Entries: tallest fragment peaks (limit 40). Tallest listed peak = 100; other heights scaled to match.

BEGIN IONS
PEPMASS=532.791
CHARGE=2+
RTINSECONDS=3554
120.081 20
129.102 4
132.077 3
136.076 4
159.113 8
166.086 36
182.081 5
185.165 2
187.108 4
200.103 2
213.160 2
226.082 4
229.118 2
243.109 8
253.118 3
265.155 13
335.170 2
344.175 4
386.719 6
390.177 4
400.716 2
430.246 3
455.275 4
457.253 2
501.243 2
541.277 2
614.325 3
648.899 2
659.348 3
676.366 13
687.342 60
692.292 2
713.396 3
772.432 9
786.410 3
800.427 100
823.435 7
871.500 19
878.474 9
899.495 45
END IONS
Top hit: SVNRTEIVF (very high, 99%)
Modifications: none | Chemical formula: C47H77N13O15 | Organism: Homo sapiens | Observed mass: 1063.567 Da | Stretches of unproven order: S1-V2, N3-R4, T5-E6
Identified fragments: Imm-F at 120.081; a2 at 159.113; y1 at 166.086; int. IV-CO at 185.165; b2 at 187.108; int. IV at 213.160; y2 at 265.155; b6-H2O 2+ at 335.170; b6 2+ at 344.175; b7 2+ at 400.716; b4 at 457.253; int. NRTE at 501.243; b5-NH3 at 541.277; a6 at 659.348; b6 at 687.342; a7 at 772.432; b7 at 800.427; a8 at 871.500; y7 at 878.474; b8 at 899.495

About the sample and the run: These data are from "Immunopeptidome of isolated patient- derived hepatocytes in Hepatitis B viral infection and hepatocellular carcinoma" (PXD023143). Sample source (organism): Homo sapiens. Conditions of this sample: extract: HLA-I bound peptides (immunoprecipitation). Digestion: none; peptides measured without protease treatment. The spectra come from Orbitrap Fusion Lumos, and fragmentation was by HCD.